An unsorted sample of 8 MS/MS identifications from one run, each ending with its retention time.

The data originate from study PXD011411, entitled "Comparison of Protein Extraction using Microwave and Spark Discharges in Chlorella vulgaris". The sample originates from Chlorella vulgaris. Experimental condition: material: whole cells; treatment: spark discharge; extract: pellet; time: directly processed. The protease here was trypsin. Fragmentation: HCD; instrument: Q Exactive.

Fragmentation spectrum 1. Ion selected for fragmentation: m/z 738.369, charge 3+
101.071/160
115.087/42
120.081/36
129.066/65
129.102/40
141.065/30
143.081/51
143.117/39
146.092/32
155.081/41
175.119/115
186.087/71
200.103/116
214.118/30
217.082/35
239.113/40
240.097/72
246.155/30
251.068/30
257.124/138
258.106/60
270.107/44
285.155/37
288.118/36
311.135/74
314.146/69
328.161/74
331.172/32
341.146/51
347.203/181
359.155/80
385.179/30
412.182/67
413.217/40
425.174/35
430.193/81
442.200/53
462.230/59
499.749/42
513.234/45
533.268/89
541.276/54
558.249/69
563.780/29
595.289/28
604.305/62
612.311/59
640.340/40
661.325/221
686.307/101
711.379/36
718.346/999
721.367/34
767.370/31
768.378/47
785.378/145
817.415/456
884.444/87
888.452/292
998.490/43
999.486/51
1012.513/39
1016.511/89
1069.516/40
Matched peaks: [(175.119, "y1"), (246.155, "y2"), (347.203, "y3"), (462.230, "y4"), (533.268, "y5"), (604.305, "y6"), (661.325, "y7"), (718.346, "y8"), (817.415, "y9"), (888.452, "y10"), (1016.511, "y11"), (143.081, "b2"), (258.106, "b3"), (359.155, "b4"), (430.193, "b5"), (558.249, "b6"), (686.307, "b7"), (785.378, "b8"), (884.444, "b9"), (998.490, "b11"), (1069.516, "b12"), (999.486, "y11-NH3"), (499.749, "y11-H2O++"), (563.780, "y12-H2O++"), (240.097, "b3-H2O"), (341.146, "b4-H2O"), (412.182, "b5-H2O"), (767.370, "b8-H2O"), (115.087, "a2"), (129.066, "GA internal"), (186.087, "GGA internal"), (200.103, "AQ internal"), (214.118, "VGG internal"), (217.082, "DT internal"), (257.124, "QQ internal"), (270.107, "ADT-H2O internal"), (285.155, "VGGA internal"), (288.118, "ADT internal"), (314.146, "GGAQ internal"), (328.161, "AQQ internal"), (385.179, "GAQQ internal"), (101.071, "imm(Q)")]
What it could be:
  AADTAQQVVGGAQQAVGGAADTAR [firm]
Eluted at 78.8 min

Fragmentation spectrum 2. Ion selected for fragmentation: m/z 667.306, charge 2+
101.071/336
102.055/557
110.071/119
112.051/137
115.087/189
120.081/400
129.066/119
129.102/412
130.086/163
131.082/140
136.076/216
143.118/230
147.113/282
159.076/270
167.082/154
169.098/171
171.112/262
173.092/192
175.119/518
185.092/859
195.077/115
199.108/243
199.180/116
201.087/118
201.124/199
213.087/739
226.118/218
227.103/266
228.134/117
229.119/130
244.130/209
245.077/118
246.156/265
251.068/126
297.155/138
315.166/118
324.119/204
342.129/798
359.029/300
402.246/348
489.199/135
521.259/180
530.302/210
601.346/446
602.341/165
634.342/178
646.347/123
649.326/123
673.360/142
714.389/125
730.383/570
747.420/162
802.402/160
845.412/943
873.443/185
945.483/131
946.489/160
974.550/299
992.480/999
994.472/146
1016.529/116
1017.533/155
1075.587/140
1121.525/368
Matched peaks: [(175.119, "y1"), (246.156, "y2"), (402.246, "y4"), (530.302, "y5"), (601.346, "y6"), (730.383, "y7"), (845.412, "y8"), (992.480, "y9"), (1121.525, "y10"), (213.087, "b2"), (342.129, "b3"), (489.199, "b4"), (195.077, "b2-H2O"), (324.119, "b3-H2O"), (185.092, "a2"), (143.118, "VA-CO internal"), (171.112, "VA internal"), (173.092, "EA-CO internal"), (199.108, "PE-CO internal"), (201.087, "EA internal"), (227.103, "PE internal"), (228.134, "GVA internal"), (245.077, "DE internal"), (101.071, "imm(Q)"), (102.055, "imm(E)"), (120.081, "imm(F)")]
What it could be:
  DPEFDEAQGVAR [firm]
Eluted at 60.0 min

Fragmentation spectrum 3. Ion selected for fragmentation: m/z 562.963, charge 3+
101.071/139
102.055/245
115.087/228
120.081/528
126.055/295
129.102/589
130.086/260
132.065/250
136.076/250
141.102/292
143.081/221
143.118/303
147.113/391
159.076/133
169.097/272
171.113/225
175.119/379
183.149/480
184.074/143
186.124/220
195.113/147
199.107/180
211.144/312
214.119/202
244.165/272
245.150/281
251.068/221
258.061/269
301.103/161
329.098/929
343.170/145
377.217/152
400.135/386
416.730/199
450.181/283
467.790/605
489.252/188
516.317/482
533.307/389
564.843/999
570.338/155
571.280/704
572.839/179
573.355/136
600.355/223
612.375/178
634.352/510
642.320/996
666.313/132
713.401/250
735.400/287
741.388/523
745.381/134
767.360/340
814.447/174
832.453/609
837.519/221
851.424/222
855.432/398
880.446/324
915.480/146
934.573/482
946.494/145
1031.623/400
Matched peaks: [(175.119, "y1"), (377.217, "y3"), (533.307, "y5"), (634.352, "y6"), (735.400, "y7"), (832.453, "y8"), (416.730, "y8++"), (946.494, "y9"), (343.170, "b3"), (571.280, "b5"), (642.320, "b6"), (741.388, "b7"), (855.432, "b8"), (814.447, "y8-H2O")]
What it could be:
  RADIDAVNPTTGVTTR [firm]
Eluted at 62.0 min

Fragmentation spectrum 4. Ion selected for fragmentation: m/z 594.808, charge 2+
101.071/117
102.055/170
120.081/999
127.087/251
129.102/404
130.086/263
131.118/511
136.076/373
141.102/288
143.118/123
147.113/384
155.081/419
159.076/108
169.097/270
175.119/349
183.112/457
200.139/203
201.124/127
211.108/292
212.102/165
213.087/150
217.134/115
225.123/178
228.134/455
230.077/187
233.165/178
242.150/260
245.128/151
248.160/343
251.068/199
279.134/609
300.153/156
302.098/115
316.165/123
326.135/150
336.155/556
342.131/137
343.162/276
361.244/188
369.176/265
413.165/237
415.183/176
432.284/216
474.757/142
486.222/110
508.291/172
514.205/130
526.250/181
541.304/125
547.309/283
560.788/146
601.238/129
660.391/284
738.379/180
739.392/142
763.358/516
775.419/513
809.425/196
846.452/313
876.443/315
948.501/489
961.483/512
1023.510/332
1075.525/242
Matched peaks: [(147.113, "y1"), (248.160, "y2"), (361.244, "y3"), (432.284, "y4"), (547.309, "y5"), (660.391, "y6"), (775.419, "y7"), (846.452, "y8"), (961.483, "y9"), (1075.525, "y10"), (228.134, "b2"), (343.162, "b3"), (129.102, "y1-H2O"), (130.086, "y1-NH3"), (211.108, "b2-NH3"), (326.135, "b3-NH3"), (200.139, "a2"), (300.153, "ADI internal"), (302.098, "DAD internal"), (415.183, "DADI internal")]
What it could be:
  LNDADIDALTK [firm]
Eluted at 72.8 min

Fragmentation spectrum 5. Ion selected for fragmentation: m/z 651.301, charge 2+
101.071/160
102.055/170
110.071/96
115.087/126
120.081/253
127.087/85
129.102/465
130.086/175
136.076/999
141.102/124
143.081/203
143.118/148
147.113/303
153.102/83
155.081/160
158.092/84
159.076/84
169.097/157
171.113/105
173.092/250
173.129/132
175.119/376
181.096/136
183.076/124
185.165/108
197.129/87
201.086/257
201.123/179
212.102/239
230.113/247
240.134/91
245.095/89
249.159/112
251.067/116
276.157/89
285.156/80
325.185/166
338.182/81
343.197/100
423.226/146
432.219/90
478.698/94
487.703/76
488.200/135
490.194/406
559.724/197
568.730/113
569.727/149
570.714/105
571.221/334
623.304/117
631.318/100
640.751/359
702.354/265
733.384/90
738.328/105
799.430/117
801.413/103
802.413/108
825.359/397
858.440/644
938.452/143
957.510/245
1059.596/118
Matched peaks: [(147.113, "y1"), (276.157, "y2"), (423.226, "y3"), (623.304, "y5"), (738.328, "y6"), (825.359, "y7"), (938.452, "y8"), (201.086, "b2"), (129.102, "y1-H2O"), (130.086, "y1-NH3"), (183.076, "b2-H2O"), (102.055, "a1"), (173.092, "a2"), (120.081, "imm(F)"), (136.076, "imm(Y)")]
What it could be:
  EAYLSDAEFEK [firm]
Eluted at 70.7 min

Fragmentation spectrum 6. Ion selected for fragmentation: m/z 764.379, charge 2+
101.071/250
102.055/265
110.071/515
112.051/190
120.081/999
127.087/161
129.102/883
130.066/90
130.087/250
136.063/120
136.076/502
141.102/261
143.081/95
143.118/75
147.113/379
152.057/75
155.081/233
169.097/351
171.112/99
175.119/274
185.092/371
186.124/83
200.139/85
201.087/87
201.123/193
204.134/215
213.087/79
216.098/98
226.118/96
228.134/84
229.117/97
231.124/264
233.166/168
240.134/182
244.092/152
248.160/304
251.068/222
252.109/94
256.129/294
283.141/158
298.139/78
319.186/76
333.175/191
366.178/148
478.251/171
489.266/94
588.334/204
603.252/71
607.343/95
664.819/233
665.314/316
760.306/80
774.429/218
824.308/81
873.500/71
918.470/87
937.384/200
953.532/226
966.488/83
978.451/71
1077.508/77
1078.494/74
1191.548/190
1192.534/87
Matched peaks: [(147.113, "y1"), (248.160, "y2"), (478.251, "y4"), (978.451, "y8"), (664.819, "y11++"), (200.139, "b2"), (129.102, "y1-H2O"), (130.087, "y1-NH3"), (319.186, "b3-H2O"), (101.071, "imm(Q)"), (102.055, "imm(E)"), (110.071, "imm(H)")]
What it could be:
  AKHNVQEGWTETK [firm]
Eluted at 76.4 min

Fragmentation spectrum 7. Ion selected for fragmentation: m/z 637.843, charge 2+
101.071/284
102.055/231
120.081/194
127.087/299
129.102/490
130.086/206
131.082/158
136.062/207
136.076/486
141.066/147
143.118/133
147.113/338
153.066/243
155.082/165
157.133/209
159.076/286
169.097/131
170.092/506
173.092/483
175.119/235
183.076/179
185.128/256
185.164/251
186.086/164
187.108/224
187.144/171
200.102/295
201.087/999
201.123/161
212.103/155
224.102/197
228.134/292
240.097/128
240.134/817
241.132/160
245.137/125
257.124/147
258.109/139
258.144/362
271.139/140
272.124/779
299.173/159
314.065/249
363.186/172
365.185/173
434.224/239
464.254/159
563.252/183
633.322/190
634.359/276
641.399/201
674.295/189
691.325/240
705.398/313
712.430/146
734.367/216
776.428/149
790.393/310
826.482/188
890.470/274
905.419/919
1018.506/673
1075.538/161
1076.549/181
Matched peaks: [(147.113, "y1"), (365.185, "y3"), (464.254, "y4"), (634.359, "y6"), (705.398, "y7"), (776.428, "y8"), (890.470, "y9"), (201.087, "b2"), (272.124, "b3"), (129.102, "y1-H2O"), (130.086, "y1-NH3"), (201.123, "y2-NH3"), (641.399, "y7-CH4SO"), (712.430, "y8-CH4SO"), (826.482, "y9-CH4SO"), (183.076, "b2-H2O"), (173.092, "a2"), (257.124, "NAA internal"), (299.173, "ALN internal"), (102.055, "imm(E)")]
What it could be:
  AEALNAAAVVM[Oxidation]AK [firm]
Eluted at 58.7 min

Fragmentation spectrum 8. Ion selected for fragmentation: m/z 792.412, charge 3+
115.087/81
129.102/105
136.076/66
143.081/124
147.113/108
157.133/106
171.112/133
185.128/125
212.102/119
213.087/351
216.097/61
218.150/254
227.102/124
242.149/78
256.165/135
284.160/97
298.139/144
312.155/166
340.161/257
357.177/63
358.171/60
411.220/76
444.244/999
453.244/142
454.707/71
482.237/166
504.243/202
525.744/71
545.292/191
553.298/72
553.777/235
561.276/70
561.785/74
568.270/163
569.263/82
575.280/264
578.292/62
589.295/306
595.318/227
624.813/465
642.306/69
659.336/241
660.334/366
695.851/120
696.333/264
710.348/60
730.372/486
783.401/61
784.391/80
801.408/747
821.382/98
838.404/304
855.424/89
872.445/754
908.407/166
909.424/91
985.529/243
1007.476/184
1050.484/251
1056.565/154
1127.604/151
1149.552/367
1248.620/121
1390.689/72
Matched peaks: [(147.113, "y1"), (218.150, "y2"), (444.244, "y4"), (545.292, "y5"), (659.336, "y6"), (730.372, "y7"), (801.408, "y8"), (872.445, "y9"), (985.529, "y10"), (1056.565, "y11"), (1127.604, "y12"), (143.081, "b2"), (482.237, "b5"), (595.318, "b6"), (710.348, "b7"), (838.404, "b8"), (1050.484, "b10"), (1149.552, "b11"), (1248.620, "b12"), (1390.689, "b14"), (129.102, "y1-H2O"), (642.306, "y6-NH3"), (357.177, "y7-NH3++"), (783.401, "y8-H2O"), (855.424, "y9-NH3"), (578.292, "b6-NH3"), (821.382, "b8-NH3"), (115.087, "a2"), (157.133, "AL-CO internal"), (171.112, "VA internal"), (185.128, "AL internal"), (212.102, "PN internal"), (213.087, "PD internal"), (216.097, "NT internal"), (227.102, "PE internal"), (242.149, "QI internal"), (256.165, "AAL internal"), (298.139, "PEA internal"), (312.155, "PDV internal"), (340.161, "PNQ internal"), (358.171, "AANT internal"), (411.220, "PDVV internal"), (453.244, "PNQI internal"), (553.298, "PDVVAA internal"), (568.270, "PNQID internal"), (696.333, "PNQIDQ internal")]
What it could be:
  AAPNQIDQPDVVAALAAANTPEAK [firm]
Eluted at 110.6 min